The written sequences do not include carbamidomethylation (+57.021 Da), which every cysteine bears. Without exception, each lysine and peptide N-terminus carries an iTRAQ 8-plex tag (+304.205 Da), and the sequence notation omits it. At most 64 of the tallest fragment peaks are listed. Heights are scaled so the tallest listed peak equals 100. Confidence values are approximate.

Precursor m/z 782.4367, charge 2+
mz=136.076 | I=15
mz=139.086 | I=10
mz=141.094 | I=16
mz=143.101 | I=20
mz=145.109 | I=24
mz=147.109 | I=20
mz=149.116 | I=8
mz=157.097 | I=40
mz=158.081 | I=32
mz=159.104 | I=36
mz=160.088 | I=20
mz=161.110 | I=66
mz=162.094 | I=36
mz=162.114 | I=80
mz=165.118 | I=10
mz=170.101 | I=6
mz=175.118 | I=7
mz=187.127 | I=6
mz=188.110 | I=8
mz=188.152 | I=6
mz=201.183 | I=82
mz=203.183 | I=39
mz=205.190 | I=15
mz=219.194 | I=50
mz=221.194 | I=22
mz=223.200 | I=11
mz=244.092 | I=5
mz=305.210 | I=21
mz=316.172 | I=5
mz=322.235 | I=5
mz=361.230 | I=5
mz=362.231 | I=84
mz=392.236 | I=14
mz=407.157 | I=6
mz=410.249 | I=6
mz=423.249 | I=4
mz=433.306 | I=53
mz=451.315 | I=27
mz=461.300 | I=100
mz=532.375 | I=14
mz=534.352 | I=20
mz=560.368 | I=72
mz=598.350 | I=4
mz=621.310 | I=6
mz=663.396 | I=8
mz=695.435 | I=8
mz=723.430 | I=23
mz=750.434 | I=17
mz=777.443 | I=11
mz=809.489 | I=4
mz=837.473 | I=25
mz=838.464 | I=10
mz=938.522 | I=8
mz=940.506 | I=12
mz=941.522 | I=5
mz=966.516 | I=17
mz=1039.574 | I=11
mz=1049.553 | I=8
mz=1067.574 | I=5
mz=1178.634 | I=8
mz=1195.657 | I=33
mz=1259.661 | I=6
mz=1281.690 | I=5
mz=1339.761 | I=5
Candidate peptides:
1. GVVYNEM[+15.9949]K: 0.99
Mods: oxidation on M7 | Chemical formula: C55[13C]14H114N16[15N]2O20S | Calculated mass: 1562.8588 Da | Precursor error: +0.0 ppm | Intensity explained: 39% | Backbone bonds with an ion: 7 of 7 | From protein: Peptidase M16C associated domain-containing protein (PHATRDRAFT_232, B7FSD7) | Position in protein: 151-158 | Taxon: Phaeodactylum tricornutum | Measured neutral mass: 1562.859 Da
What each peak is:
immonium Y: 136.076
tag ion: 305.210
b_1: 362.231
YNE internal: 407.157
a_2: 433.306
y_1: 451.315
b_2: 461.300
a_3: 532.375
y_2-CH4SO: 534.352
b_3: 560.368
y_2: 598.350
y_3-CH4SO: 663.396
a_4: 695.435
b_4: 723.430
precursor-CH4SO^2: 750.434
b_5: 837.473
a_6: 938.522
b_6: 966.516
b_7-CH4SO: 1049.553

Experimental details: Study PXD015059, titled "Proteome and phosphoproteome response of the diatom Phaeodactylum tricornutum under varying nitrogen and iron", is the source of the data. Sample: Phaeodactylum tricornutum. Recorded for this sample: material: cells. Digestion enzyme: trypsin. Tandem mass spectra were obtained on LTQ Orbitrap Velos.